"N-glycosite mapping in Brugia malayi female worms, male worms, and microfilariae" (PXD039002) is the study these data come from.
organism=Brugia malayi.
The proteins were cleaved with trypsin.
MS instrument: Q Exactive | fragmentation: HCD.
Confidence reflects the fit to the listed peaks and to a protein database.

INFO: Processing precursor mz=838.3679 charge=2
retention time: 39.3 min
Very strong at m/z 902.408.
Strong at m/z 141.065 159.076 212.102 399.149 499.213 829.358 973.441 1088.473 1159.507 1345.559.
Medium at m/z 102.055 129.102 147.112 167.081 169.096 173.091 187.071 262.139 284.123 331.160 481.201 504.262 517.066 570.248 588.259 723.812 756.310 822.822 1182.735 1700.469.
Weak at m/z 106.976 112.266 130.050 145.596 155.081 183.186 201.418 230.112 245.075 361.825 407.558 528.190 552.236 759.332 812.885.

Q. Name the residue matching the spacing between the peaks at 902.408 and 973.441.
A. Observed 71.033, residue mass 71.037, matched to alanine (A).

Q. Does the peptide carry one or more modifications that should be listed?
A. No, none.

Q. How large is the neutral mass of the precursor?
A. 1674.721 Da, i.e. (m/z − 1.00728) × 2.

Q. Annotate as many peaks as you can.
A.
immonium E: 102.055
y1-H2O: 129.102
b2-H2O: 141.065
y1: 147.112
internal TA-H2O: 155.081
b2: 159.076
internal AP: 169.096
internal TA: 173.091
internal GE: 187.071
b3-H2O: 212.102
b3: 230.112
internal DE: 245.075
y2: 262.139
internal DAP: 284.123
b4: 331.160
internal PADD: 399.149
b6-H2O: 499.213
y4: 504.262
internal PADDE: 528.190
b7-H2O: 570.248
b7: 588.259
y14(2+): 723.812
b9-H2O: 756.310
y15(2+): 759.332
prec-H2O(2+): 829.358
y8: 902.408
y9: 973.441
y10: 1088.473
y11: 1159.507
y13: 1345.559

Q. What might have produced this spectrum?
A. GTATGEADAPADDEIDK, very strong

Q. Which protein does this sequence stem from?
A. Bm9163, isoform b (Bm9163, A0A0J9XQH6), residues 271 to 287.

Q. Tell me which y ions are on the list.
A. y1, y2, y4, y8, y9, y10, y11, y13, y14 and y15.